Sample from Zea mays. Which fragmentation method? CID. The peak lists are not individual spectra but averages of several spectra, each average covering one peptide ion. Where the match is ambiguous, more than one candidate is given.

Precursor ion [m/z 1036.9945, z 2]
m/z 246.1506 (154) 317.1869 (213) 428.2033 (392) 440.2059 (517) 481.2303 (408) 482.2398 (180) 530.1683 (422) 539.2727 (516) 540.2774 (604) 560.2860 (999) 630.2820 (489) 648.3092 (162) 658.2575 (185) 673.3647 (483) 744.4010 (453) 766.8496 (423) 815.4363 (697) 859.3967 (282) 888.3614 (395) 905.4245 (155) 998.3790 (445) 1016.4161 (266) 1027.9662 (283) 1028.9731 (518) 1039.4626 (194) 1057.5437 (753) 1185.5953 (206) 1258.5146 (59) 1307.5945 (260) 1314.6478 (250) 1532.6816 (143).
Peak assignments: 246.1506 y2 +AR, 317.1869 y3 +A, 560.2860 y5 +GW, 673.3647 y6 +L, 744.4010 y7 +A, 815.4363 y8 +A, 1057.5437 y11 +GGQ, 1185.5953 y12 +Q, 1314.6478 y13 +E, 428.2033 b4, 630.2820 b6 +AM, 888.3614 b8 +EE, 1016.4161 b9 +Q, 1258.5146 b12 +GGQ, 481.2303 b5-H2O, 1027.9662 parent-H2O++, 482.2398 b5-H2O M+1
Top candidate: EQVAAMEEQGGQAALGWAAR (confidence 99%)
Mods: none
Matched intensity: 58%